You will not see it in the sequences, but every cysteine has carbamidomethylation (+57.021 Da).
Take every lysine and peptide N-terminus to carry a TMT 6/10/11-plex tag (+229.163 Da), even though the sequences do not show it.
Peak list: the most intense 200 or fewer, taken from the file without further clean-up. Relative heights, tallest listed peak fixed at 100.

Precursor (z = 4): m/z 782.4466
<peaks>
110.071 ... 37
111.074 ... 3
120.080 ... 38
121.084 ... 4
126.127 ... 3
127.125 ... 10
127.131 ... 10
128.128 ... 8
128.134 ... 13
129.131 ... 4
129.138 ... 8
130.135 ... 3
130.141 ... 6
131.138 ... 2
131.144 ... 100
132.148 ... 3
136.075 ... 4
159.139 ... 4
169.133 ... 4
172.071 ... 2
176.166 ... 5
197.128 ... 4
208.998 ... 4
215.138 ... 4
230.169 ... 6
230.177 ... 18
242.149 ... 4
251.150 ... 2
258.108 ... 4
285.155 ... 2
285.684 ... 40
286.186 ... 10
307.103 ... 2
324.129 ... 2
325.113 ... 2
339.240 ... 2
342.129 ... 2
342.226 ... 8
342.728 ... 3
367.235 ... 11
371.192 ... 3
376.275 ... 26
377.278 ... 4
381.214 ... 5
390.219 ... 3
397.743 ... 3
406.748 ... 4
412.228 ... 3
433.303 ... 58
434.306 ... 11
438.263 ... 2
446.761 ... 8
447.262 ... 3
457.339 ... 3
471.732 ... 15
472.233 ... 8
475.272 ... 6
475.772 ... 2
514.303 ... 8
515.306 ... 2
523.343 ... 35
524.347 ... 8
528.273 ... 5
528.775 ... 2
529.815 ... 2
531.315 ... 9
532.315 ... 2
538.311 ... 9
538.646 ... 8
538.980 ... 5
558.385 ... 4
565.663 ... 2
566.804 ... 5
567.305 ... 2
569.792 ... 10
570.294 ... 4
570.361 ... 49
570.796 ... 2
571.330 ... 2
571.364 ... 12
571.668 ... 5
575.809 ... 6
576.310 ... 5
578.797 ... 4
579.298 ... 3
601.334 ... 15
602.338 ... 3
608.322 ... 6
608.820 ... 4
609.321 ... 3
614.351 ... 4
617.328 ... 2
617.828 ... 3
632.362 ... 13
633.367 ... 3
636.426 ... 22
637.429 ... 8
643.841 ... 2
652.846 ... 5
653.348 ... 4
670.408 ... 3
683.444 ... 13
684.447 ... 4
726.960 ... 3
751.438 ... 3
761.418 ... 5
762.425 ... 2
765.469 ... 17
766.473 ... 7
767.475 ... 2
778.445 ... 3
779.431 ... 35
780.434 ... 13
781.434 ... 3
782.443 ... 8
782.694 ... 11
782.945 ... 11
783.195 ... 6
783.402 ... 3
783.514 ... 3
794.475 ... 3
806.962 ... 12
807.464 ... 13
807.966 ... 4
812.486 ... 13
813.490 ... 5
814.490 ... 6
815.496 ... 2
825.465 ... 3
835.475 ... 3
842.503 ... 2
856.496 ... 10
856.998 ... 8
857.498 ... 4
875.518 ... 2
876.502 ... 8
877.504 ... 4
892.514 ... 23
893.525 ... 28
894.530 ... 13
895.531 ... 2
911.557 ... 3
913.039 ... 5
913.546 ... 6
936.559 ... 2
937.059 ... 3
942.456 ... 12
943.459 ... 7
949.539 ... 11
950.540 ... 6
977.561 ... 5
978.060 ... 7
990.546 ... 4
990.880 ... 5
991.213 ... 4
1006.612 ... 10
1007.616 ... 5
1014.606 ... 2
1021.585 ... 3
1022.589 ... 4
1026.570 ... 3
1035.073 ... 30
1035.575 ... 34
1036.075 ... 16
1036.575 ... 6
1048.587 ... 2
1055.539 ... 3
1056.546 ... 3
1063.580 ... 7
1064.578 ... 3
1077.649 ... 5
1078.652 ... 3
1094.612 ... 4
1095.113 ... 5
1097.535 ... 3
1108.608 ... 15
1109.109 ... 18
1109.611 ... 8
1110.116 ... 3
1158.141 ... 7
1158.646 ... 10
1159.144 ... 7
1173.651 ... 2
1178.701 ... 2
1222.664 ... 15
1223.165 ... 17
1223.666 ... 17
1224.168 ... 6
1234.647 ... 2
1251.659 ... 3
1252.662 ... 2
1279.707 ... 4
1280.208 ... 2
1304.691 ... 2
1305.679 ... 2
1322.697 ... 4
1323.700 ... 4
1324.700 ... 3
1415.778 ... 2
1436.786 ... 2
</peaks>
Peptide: HFSPEDLTVKVLEDFVEIHGK
Match confidence: 0.90
Next best: none
PTMs: only the fixed ones
Formula: C136[13C]12H231N30[15N]3O40
Error: +6.5 ppm
Matched intensity: 65%
Protein: Alpha-crystallin A chain (Cryaa, P24622)
Position in protein: 102-122
Observed mass: 3125.757 Da
Order not shown by the fragments: P4-D6
Assignments:
m/z 131.14: tag reporter
m/z 433.30: y2
m/z 570.36: y3
m/z 285.68: y3^2
m/z 120.08: Imm-F
m/z 110.07: Imm-H
m/z 1035.58: b14^2 M+1
m/z 1035.07: b14^2
m/z 376.28: y1
m/z 1109.11: b15^2 M+1
m/z 1223.17: b17^2 M+1
m/z 1223.67: b17^2 M+2
m/z 1036.08: b14^2 M+2
m/z 1222.66: b17^2
m/z 1108.61: b15^2
m/z 601.33: b3
m/z 471.73: b6^2
m/z 683.44: y4
m/z 807.46: b10^2 M+1
m/z 128.13: tag reporter
m/z 632.36: y18^4
m/z 812.49: y5
m/z 942.46: b6
m/z 571.36: y3 M+1
m/z 806.96: b10^2
m/z 367.24: b1
m/z 782.95: p^4 M+2
m/z 434.31: y2 M+1
m/z 782.69: p^4 M+1
m/z 856.50: b11^2
m/z 286.19: y3^2 M+1
m/z 1158.65: b16^2 M+1
m/z 127.13: tag reporter
m/z 569.79: b8-18^2
m/z 127.13: tag reporter
m/z 538.31: b10^3
m/z 857.00: b11^2 M+1
m/z 1109.61: b15^2 M+2
m/z 342.23: y4^2
m/z 472.23: b6^2 M+1
m/z 538.65: b10^3 M+1
m/z 514.30: b2
m/z 128.13: tag reporter
m/z 129.14: tag reporter
m/z 782.44: p^4
m/z 1159.14: b16^2 M+2
m/z 943.46: b6 M+1
m/z 978.06: b13^2 M+1
m/z 1158.14: b16^2
m/z 130.14: tag reporter
m/z 913.55: b12^2 M+1
m/z 1224.17: b17^2 M+3
m/z 783.20: p^4 M+3
m/z 1036.58: b14^2 M+3
m/z 230.17: cleaved tag
m/z 813.49: y5 M+1
m/z 528.27: b7^2
m/z 977.56: b13^2
m/z 538.98: b10^3 M+2
m/z 913.04: b12^2
m/z 684.45: y4 M+1
m/z 406.75: y5^2
m/z 377.28: y1 M+1
m/z 570.29: b8-18^2 M+1
m/z 578.80: b8^2
m/z 197.13: int(LT-18)
m/z 807.97: b10^2 M+2
m/z 857.50: b11^2 M+2
m/z 121.08: Imm-F M+1
m/z 129.13: tag reporter
m/z 558.39: int(TVK)
m/z 215.14: int(LT)
m/z 397.74: y5-18^2
m/z 579.30: b8^2 M+1
m/z 1055.54: b7
m/z 602.34: b3 M+1
m/z 130.14: tag reporter
m/z 794.48: y5-18
m/z 937.06: y12^2 M+1
m/z 132.15: tag reporter M+1
m/z 342.73: y4^2 M+1
m/z 126.13: tag reporter
m/z 457.34: int(VK)
m/z 911.56: y6
m/z 111.07: Imm-H M+1
m/z 1056.55: b7 M+1
m/z 1110.12: b15^2 M+3
m/z 1026.57: b14-17^2
m/z 251.15: int(IH)
m/z 131.14: tag reporter
m/z 529.82: y7^2
m/z 1415.78: y10
m/z 339.24: a1
m/z 570.80: b8-18^2 M+2
m/z 515.31: b2 M+1
m/z 936.56: y12^2
m/z 342.13: int(PED)
m/z 1173.65: y8
m/z 571.33: b11^3
m/z 528.78: b7^2 M+1

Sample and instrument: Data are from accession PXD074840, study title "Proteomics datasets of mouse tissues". Sample: Mus musculus. The sample: strain: C57BL/6N; sex: male and female mixed in TMT set. Protease for the digest: trypsin. Instrument used: Orbitrap Exploris 240. Fragmentation used: HCD.